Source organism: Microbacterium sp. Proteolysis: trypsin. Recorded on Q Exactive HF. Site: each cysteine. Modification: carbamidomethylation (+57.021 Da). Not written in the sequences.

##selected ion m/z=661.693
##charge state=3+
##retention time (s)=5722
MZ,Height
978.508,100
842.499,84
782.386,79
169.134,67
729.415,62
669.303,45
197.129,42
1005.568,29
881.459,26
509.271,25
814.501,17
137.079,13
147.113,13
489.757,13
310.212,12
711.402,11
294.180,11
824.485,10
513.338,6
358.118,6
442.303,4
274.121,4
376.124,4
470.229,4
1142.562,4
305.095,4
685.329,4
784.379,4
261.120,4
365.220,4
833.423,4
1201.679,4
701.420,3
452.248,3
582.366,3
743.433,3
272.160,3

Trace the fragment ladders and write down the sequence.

The precursor at m/z 661.693, charge 3+, has a neutral mass of 1982.057 Da.

The y series goes from the C-terminus, and its starting value is water plus a proton (19.018):
y1 147.113: +128.095 = K
y2 294.180: +147.067 = F
y3 365.220: +71.040 = A
y4 452.248: +87.028 = S
y5 509.271: +57.023 = G
y6 669.303: +160.032 = C(+57.02)
y7 782.386: +113.083 = L/I
y8 881.459: +99.073 = V
y9 978.508: +97.049 = P
How far from the last y ion to MH+? 1004.56 = an unresolved gap

The b-ion series, read from the N-terminus, with a start of 1.007 (one proton):
b ion 442.303: +441.296 = an unresolved gap
b ion 513.338: +71.035 = A
b ion 729.415: +216.077 = a gap (could be D + T, or E + S, in either order)
b ion 842.499: +113.084 = L/I
b ion 1005.568: +163.069 = Y
b ion 1201.679: +196.111 = a gap (could be P + V, in either order)

Putting the steps together: (441.296 Da)A(216.077 Da)LYPVLCGSAFK. This is not a full sequence. L stands for leucine or isoleucine, which have the same mass.

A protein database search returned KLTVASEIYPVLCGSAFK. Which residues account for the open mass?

KLTV weighs 441.295, for the gap of 441.296.
SE weighs 216.075, for the gap of 216.077.
Its calculated mass is 1982.055 Da, and the precursor gives 1982.057.

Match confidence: confident
Fragment matches: 147.11: y1, 294.18: y2, 365.22: y3, 452.25: y4, 509.27: y5, 669.30: y6, 782.39: y7, 881.46: y8, 978.51: y9, 489.76: y9²⁺, 442.30: b4, 513.34: b5, 729.42: b7, 842.50: b8, 1005.57: b9, 1201.68: b11, 582.37: b6-H2O, 711.40: b7-H2O, 824.49: b8-H2O, 701.42: a7, 814.50: a8, 169.13: int. PV-CO, 197.13: int. PV, 272.16: int. TVA, 274.12: int. LC, 310.21: int. PVL